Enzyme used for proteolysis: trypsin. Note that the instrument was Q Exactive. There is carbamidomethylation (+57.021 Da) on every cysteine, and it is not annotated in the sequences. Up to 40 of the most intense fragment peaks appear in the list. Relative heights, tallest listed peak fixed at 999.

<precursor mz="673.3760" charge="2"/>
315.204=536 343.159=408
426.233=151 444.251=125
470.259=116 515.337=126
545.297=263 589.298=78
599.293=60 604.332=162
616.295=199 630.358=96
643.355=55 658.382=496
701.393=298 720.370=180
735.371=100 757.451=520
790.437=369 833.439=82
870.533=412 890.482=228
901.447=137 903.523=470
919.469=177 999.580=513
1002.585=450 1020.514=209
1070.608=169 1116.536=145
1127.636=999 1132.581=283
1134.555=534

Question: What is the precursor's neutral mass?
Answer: 1344.737 Da. Working: subtract the proton mass 1.00728 from the m/z, then multiply by 2.

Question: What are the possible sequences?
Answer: AFGAELVLTEPAK (99%)

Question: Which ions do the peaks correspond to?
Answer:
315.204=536 [y3] 343.159=408 [none]
426.233=151 [y4-H2O] 444.251=125 [y4]
470.259=116 [none] 515.337=126 [none]
545.297=263 [y5] 589.298=78 [b6]
599.293=60 [none] 604.332=162 [none]
616.295=199 [none] 630.358=96 [none]
643.355=55 [none] 658.382=496 [y6]
701.393=298 [none] 720.370=180 [none]
735.371=100 [none] 757.451=520 [y7]
790.437=369 [none] 833.439=82 [none]
870.533=412 [y8] 890.482=228 [none]
901.447=137 [none] 903.523=470 [none]
919.469=177 [none] 999.580=513 [y9]
1002.585=450 [none] 1020.514=209 [none]
1070.608=169 [y10] 1116.536=145 [none]
1127.636=999 [y11] 1132.581=283 [none]
1134.555=534 [none]

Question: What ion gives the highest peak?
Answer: The signal at m/z 1127.636 corresponds to y11, namely the last 11 residues (GAELVLTEPAK), charge 1+.